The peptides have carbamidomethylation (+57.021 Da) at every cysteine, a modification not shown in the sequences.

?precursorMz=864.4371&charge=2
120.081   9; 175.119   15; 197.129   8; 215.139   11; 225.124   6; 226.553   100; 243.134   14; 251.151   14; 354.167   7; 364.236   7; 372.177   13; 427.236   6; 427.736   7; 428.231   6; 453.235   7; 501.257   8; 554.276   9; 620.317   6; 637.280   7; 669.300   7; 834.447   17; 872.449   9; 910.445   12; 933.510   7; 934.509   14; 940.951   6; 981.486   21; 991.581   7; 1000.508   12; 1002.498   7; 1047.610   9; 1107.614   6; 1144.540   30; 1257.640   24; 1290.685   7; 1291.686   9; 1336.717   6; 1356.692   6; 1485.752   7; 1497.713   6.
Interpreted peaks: 175.119: y1 +R | 453.235: y3 +FM | 554.276: y4 +T | 669.300: y5 +D | 910.445: y7 +QL | 981.486: y8 +A | 1144.540: y9 +Y | 1257.640: y10 +L | 1356.692: y11 +V | 1485.752: y12 +E | 243.134: b2 +EL | 372.177: b3 +E | 620.317: y10-H2O²⁺ | 225.124: b2-H2O | 354.167: b3-H2O | 215.139: a2 | 120.081: Imm-F
Match: ELEVLYAQLDTFMR
Posterior probability: 0.99
Modified residues: none | Molecular formula: C78H122N18O24S | Calculated mass: 1726.8600 Da | Mass error: -0.2 ppm | Explained intensity: 42% | Cleavages seen: 10 of 13 | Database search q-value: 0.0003 | From protein: Carbohydrate ABC transporter substrate-binding protein, CUT1 family (SAMN02745226_00049, A0A1M7RR52) | Protein positions: 33-46 | Neutral mass: 1726.860 Da

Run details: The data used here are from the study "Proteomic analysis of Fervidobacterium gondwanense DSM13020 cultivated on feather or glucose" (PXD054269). The sample comes from Fervidobacterium gondwanense DSM 13020. The study asks which enzymes thermophilic Fervidobacterium strains use to degrade feather keratin, comparing cells grown on chicken feather or glucose as sole carbon source. This dataset covers the non-keratinolytic strain F. gondwanense DSM 13020, used as a negative control, with both cellular proteome and exoproteome analysed by label-free shotgun proteomics. Experimental condition: strain: DSM 13020; genome: CP126501. Protein cleavage by trypsin. Tandem mass spectra were obtained on Orbitrap Exploris 480.